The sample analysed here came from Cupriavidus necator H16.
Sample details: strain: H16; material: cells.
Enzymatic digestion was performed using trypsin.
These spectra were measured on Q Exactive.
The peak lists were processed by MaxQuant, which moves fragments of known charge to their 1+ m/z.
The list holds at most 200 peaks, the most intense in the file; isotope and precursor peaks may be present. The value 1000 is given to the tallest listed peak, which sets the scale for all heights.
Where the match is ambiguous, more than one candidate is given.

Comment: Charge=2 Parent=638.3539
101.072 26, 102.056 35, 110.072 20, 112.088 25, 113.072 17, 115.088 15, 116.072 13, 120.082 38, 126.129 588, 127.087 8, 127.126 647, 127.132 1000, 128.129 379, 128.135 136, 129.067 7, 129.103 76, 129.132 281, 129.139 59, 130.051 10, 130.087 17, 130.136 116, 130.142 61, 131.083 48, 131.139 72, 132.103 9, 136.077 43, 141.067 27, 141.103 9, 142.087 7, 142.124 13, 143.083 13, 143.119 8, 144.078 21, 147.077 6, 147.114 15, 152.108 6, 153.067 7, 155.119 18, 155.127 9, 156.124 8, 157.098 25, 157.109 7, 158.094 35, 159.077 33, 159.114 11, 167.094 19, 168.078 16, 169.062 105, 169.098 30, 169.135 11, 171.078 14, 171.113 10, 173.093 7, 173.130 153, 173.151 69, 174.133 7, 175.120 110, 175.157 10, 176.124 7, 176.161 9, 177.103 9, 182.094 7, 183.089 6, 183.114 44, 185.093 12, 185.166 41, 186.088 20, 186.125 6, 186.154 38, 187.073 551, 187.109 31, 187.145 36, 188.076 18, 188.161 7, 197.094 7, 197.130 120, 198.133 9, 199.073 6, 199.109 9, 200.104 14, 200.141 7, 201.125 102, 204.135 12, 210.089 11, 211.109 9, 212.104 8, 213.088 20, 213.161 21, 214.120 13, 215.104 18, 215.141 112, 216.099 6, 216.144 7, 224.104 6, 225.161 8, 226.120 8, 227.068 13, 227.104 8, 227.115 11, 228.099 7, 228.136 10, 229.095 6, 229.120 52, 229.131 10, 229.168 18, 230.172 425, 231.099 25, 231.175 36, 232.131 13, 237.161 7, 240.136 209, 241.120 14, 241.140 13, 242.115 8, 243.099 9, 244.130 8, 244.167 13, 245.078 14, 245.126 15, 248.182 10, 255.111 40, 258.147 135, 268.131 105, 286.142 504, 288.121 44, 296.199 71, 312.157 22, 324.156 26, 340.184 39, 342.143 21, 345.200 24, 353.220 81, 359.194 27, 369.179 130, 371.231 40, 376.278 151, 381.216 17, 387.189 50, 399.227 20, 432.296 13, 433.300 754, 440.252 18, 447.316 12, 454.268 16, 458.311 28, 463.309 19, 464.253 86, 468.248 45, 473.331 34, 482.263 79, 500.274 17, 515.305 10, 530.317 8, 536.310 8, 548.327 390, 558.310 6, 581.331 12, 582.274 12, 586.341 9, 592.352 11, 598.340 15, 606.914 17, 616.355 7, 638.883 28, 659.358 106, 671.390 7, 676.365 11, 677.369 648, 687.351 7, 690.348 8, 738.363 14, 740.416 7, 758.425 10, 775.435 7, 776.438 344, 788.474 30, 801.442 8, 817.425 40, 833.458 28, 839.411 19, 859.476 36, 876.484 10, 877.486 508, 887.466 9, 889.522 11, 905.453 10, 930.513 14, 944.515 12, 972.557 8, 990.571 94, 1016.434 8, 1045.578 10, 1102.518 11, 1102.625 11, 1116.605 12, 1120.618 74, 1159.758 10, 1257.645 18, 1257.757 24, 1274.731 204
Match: EGVITVEDGK[TMT6plex] [99%]
Mods: a TMT 6/10/11-plex tag on K10; Calculated monoisotopic mass: 1274.6921 Da; Precursor mass error: +0.9 ppm; Intensity explained: 75%; Backbone bonds with an ion: 8 of 9; Protein: Chaperonin GroEL (groEL, Q0KDR7); Precursor neutral mass: 1274.693 Da; Order taken from the database: E1-G2
Peak annotations: a(1) (102.06); reporter (126.13); reporter (127.13); reporter (127.13); reporter (128.13); reporter (128.14); internal GV-CO (129.10); reporter (129.13); reporter (129.14); reporter (130.14); reporter (130.14); reporter (131.14); internal GV (157.10); a(2) (159.08); b(2)-H2O (169.06); internal TV-CO (173.13); internal TV-CO isotope (174.13); internal TV-H2O (183.11); internal VI-CO (185.17); b(2) (187.07); internal IT-CO (187.15); b(2) isotope (188.08); internal IT-H2O (197.13); internal IT-H2O isotope (198.13); internal TV (201.13); internal VE-H2O (211.11); internal VI (213.16); internal IT (215.14); internal IT isotope (216.14); internal ED-H2O (227.07); internal VE (229.12); tag ion (230.17); tag ion isotope (231.18); internal ED (245.08); a(3) (258.15); b(3)-H2O (268.13); b(3) (286.14); a(4) (371.23); y(1) (376.28); b(4)-H2O (381.22); b(4) (399.23); y(2) (433.30); b(5)-H2O (482.26); b(5) (500.27); y(3)-H2O (530.32); y(3) (548.33); b(6)-H2O (581.33); y(4)-H2O (659.36); y(4) (677.37); y(5)-H2O (758.43); y(5) (776.44); y(6)-H2O (859.48); y(6) (877.49); y(7)-H2O (972.56); y(7) (990.57)